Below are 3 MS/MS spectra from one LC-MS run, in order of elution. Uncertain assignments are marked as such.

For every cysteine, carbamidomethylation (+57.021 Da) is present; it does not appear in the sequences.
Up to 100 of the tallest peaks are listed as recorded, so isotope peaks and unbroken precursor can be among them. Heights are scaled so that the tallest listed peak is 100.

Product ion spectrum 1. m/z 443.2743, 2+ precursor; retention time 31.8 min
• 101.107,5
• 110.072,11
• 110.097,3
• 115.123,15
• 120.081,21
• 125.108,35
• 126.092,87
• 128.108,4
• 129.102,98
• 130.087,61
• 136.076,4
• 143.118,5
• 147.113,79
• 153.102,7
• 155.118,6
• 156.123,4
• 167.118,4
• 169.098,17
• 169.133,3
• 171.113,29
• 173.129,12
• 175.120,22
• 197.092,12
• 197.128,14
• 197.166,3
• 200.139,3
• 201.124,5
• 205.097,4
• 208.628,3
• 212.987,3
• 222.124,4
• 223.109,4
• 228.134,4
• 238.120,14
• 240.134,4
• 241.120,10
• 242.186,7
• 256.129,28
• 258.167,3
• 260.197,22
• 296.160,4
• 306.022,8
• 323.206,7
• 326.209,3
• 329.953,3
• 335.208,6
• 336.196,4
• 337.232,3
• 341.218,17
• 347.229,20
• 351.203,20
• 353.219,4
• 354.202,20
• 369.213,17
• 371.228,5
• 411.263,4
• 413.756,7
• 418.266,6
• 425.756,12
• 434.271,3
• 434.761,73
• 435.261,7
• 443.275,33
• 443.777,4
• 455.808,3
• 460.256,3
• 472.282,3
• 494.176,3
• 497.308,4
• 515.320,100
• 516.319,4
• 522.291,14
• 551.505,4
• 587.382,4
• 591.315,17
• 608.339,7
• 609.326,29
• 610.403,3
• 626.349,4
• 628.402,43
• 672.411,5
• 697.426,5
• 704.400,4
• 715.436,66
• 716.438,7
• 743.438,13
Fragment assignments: 147.11 y1 | 260.20 y2 | 347.23 y3 | 418.27 y4 | 515.32 y5 | 628.40 y6 | 715.44 y7 | 171.11 b1 | 371.23 b3 | 626.35 b6 | 129.10 y1-H2O | 130.09 y1-NH3 | 242.19 y2-H2O | 201.12 y4-NH3^2 | 497.31 y5-H2O | 697.43 y7-H2O | 240.13 b2-H2O | 241.12 b2-NH3 | 353.22 b3-H2O | 354.20 b3-NH3 | 522.29 b5-NH3 | 608.34 b6-H2O | 609.33 b6-NH3 | 143.12 a1 | 434.27 precursor-H2O^2 | 434.76 precursor-NH3^2 | 443.28 precursor^2 | 169.10 int. PA | 238.12 int. PAS-H2O | 256.13 int. PAS | 369.21 int. SLPA | 101.11 imm. K | 435.26 precursor-NH3^2 isotope | 443.78 precursor^2 isotope | 516.32 y5 isotope | 716.44 y7 isotope
Match: (ac)-KSLPASLK
Estimated confidence: fairly confident
Bond coverage: 7 of 7
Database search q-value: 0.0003
Protein match: Glycine N-acyltransferase (GLYAT, Q6IB77)
Residues: 20-27
Measured neutral mass: 884.534 Da
Residues whose order the peaks leave open: none

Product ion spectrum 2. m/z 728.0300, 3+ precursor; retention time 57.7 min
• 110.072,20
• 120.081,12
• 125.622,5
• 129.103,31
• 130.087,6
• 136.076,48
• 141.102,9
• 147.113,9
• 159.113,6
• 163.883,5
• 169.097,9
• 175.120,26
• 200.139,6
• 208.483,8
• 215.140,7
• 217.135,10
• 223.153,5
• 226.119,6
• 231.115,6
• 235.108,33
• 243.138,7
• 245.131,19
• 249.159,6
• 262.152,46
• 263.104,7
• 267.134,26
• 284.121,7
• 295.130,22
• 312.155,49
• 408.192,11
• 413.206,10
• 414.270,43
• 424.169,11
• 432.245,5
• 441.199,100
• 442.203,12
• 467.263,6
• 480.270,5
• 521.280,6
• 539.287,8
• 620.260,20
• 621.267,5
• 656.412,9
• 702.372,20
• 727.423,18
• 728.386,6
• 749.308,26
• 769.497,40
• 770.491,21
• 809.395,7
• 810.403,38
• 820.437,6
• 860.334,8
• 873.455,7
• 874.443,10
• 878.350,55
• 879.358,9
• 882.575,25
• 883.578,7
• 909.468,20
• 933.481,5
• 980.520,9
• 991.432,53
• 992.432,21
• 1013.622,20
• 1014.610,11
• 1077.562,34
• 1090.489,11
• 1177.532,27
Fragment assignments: 175.12 y1 | 262.15 y2 | 620.26 y5 | 749.31 y6 | 878.35 y7 | 991.43 y8 | 1090.49 y9 | 1177.53 y10 | 860.33 y7-H2O | 467.26 b4-NH3 | 873.46 b7-H2O | 874.44 b7-NH3 | 408.19 int. PFY | 521.28 int. IPFY | 120.08 imm. F | 136.08 imm. Y | 621.27 y5 isotope | 879.36 y7 isotope | 992.43 y8 isotope
Match: QKNIPFYISVLEENEDSR picked at isotope +1
Estimated confidence: leaning
Close rivals: QKN(deam)IPFYISVLEENEDSR (doubtful)
Protein match: Glycine N-acyltransferase-like protein 1 (GLYATL1, Q969I3)
Residues: 257-274
Measured neutral mass: 2181.068 Da (M+1 peak)

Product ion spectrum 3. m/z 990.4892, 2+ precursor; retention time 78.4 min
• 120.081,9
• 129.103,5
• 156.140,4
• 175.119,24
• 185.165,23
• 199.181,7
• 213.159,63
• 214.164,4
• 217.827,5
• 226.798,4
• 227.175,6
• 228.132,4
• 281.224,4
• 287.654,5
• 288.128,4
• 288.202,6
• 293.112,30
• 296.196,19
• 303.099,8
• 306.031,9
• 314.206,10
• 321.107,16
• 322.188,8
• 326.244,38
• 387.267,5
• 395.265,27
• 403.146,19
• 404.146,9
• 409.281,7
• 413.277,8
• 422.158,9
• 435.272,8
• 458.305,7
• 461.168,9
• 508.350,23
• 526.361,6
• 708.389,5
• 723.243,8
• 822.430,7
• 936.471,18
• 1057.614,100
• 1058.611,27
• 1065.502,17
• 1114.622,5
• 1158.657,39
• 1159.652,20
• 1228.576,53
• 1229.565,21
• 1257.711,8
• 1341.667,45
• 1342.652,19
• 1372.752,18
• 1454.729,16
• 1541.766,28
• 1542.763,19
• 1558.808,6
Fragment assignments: 175.12 y1 | 288.20 y2 | 387.27 y3 | 458.31 y4 | 1057.61 y9 | 1158.66 y10 | 1257.71 y11 | 1372.75 y12 | 1558.81 y14 | 321.11 b2 | 422.16 b3 | 723.24 b6 | 1541.77 y14-NH3 | 303.10 b2-H2O | 461.17 b4-H2O | 293.11 a2 | 403.15 int. TGED | 120.08 imm. F | 404.15 int. TGED isotope | 1058.61 y9 isotope | 1159.65 y10 isotope | 1542.76 y14-NH3 isotope
Match: (ac)-DYTGEDVTPQNFLAVLR
Estimated confidence: leaning
Measured neutral mass: 1978.964 Da

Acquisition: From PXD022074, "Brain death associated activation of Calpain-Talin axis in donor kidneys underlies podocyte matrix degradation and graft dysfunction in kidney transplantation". Source organism: Homo sapiens. Recorded for this sample: run type: fraction series; material: kidney cortex biopsy, pooled; fraction: gel slice 16. Protein digestion was performed with trypsin. Mass spectrometer: Q Exactive HF.